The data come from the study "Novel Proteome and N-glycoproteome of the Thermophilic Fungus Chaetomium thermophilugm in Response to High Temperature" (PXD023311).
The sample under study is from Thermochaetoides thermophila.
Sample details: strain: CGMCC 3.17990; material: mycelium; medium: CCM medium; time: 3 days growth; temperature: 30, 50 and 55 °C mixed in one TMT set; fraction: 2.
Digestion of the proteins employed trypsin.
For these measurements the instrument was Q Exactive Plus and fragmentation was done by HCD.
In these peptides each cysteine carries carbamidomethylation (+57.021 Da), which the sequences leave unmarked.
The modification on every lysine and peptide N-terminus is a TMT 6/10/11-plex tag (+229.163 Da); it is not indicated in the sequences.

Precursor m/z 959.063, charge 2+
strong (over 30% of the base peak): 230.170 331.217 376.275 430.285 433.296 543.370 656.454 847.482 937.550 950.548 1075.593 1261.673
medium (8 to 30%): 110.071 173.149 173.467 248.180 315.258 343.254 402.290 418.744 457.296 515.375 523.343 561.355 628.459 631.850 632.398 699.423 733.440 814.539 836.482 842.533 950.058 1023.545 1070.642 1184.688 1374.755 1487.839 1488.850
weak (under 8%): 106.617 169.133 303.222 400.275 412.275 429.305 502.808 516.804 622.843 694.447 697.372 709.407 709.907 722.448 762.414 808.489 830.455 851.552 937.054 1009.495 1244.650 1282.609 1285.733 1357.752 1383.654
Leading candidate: TVLLWDLNTAQGK
Probability: 0.99
Competing matches: -
Chemical formula: C82[13C]8H147N19[15N]2O24; Bonds covered: 11 of 12; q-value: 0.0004; Taxon: Chaetomium thermophilum; Observed mass: 1916.111 Da
Matched peaks: 230.170: whole tag | 303.222: a1 | 331.217: b1 | 376.275: y1 | 402.290: a2 | 412.275: b2-H2O | 430.285: b2 | 433.296: y2 | 515.375: a3 | 543.370: b3 | 561.355: y3 | 628.459: a4 | 632.398: y4 | 656.454: b4 | 733.440: y5 | 814.539: a5 | 830.455: y6-NH3 | 842.533: b5 | 847.482: y6 | 950.058: prec-H2O++ | 950.548: prec-NH3++ | 1070.642: b7 | 1075.593: y8 | 1184.688: b8 | 1244.650: y9-NH3 | 1261.673: y9 | 1285.733: b9 | 1374.755: y10 | 1487.839: y11 | 1488.850: y11 isotope